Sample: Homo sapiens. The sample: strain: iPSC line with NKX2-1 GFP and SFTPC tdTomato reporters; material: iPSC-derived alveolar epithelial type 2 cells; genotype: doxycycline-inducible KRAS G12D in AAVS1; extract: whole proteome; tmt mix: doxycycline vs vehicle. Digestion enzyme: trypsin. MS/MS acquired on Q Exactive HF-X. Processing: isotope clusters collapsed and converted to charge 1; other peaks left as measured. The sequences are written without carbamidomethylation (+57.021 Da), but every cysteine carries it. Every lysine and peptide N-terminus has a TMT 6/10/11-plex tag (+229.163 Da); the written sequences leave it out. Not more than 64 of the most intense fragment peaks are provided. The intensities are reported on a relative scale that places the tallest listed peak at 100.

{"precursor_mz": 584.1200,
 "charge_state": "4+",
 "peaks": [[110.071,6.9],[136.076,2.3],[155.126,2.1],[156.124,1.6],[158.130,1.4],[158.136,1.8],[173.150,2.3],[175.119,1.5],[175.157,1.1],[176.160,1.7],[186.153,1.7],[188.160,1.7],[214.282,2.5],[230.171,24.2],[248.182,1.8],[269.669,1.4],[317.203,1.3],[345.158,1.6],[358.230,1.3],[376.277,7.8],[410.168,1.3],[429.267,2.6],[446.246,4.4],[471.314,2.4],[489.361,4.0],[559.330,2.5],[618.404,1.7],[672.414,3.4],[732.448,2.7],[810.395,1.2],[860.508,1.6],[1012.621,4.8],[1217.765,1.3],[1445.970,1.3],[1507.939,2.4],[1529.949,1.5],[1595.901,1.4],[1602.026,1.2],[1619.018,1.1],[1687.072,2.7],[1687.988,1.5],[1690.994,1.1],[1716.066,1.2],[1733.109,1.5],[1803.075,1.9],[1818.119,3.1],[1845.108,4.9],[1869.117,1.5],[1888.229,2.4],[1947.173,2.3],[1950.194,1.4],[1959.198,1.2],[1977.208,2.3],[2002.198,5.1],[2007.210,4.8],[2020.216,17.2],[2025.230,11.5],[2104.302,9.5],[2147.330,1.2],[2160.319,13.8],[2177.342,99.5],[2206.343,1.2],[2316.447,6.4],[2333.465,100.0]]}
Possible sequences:
1. SEILSKKQNELK, probability 0.90
Precursor error: +0.3 ppm
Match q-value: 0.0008
From protein: DNA repair protein RAD50 (RAD50, Q92878)
Position in protein: 447-458
Species: Homo sapiens
Matched peaks: 230.171 intact tag | 317.203 b1 | 376.277 y1 | 446.246 b2 | 489.361 y2 | 559.330 b3 | 618.404 y3 | 672.414 b4 | 732.448 y4 | 860.508 y5 | 1217.765 y6 | 1602.026 b8 | 1716.066 b9 | 1845.108 b10 | 1888.229 y10 | 2333.465 p